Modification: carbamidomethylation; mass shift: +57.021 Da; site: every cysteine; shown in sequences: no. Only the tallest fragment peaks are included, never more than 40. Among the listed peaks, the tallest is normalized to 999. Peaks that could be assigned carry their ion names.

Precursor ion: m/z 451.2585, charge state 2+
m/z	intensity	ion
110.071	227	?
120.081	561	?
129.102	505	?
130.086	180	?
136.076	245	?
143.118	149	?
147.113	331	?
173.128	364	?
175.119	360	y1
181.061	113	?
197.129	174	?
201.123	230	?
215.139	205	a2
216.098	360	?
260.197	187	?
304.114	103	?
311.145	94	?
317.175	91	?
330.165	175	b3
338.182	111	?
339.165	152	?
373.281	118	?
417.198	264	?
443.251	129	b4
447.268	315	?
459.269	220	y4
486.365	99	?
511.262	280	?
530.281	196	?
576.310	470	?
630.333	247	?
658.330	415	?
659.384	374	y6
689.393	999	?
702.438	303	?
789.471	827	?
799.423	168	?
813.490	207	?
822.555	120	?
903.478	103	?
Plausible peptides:
  EISLGNIR (confidence 90%)
PTMs: none | Precursor mass error: -0.5 ppm | Explained intensity: 14% | Bond coverage: 4 of 7 | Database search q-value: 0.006 | Neutral mass: 900.502 Da | Order taken from the database: E1-I2, G5-I7
Probably mixed in: ISSEILIK [z=2] - 147.11 y1, 201.12 b2, 260.20 y2, 373.28 y3, 417.20 b4, 486.37 y4, 530.28 b5, 702.44 y6, 789.47 y7

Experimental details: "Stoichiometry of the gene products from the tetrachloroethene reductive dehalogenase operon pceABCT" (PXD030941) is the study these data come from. The proteins were cleaved with trypsin. The data come from Orbitrap Exploris 480.